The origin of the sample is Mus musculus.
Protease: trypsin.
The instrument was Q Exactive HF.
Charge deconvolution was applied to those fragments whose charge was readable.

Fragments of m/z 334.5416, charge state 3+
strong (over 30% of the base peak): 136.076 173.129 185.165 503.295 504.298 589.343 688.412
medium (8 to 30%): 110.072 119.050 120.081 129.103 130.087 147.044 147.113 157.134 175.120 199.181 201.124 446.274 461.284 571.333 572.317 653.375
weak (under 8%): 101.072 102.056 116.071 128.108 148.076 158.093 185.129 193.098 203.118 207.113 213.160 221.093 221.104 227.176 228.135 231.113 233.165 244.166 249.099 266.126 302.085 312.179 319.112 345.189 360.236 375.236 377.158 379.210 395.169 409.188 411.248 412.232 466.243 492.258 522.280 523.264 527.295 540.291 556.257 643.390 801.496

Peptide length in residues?
Length: 8 residues.

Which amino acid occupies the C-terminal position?
Residue: arginine (R).

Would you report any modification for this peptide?
Yes (carbamidomethylation on K7).

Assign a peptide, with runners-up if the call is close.
SLLVQTK[Carbamidomethyl]R
Probability: 90%

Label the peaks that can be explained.
- 101.072: immonium Q
- 158.093: y1-NH3+
- 173.129: a2+
- 175.120: y1+
- 201.124: b2+
- 360.236: y2+
- 461.284: y3+
- 571.333: y4-H2O+
- 572.317: y4-NH3+
- 589.343: y4+
- 688.412: y5+
- 801.496: y6+